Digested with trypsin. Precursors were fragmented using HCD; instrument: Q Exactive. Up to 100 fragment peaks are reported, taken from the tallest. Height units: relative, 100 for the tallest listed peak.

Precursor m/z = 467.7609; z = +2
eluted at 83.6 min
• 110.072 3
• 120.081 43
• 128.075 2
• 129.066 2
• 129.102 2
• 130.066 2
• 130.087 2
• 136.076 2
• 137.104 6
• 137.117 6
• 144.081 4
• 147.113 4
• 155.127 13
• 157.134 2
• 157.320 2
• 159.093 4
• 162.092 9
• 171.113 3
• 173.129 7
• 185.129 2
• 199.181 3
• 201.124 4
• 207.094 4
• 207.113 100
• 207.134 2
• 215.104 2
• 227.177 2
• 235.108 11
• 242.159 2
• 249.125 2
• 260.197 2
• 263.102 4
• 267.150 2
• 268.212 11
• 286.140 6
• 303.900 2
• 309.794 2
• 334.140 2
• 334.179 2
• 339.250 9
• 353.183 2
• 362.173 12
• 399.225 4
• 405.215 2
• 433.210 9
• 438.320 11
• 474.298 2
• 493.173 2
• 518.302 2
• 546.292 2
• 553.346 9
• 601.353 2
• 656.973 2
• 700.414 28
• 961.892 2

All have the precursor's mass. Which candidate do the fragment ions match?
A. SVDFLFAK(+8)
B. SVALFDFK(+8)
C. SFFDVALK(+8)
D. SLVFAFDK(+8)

Result: C, SFFDVALK(+8).

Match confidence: 0.99
Peak assignments: 120.081 -> Imm-F, 137.117 -> y(1)-H2O, 155.127 -> y(1), 157.134 -> internal AL-CO, 171.113 -> internal VA, 185.129 -> internal AL, 207.113 -> a(2), 215.104 -> internal DV, 235.108 -> b(2), 263.102 -> internal FD, 268.212 -> y(2), 286.140 -> internal DVA, 339.250 -> y(3), 362.173 -> internal FDV, 399.225 -> internal DVAL, 433.210 -> internal FDVA, 438.320 -> y(4), 553.346 -> y(5), 700.414 -> y(6)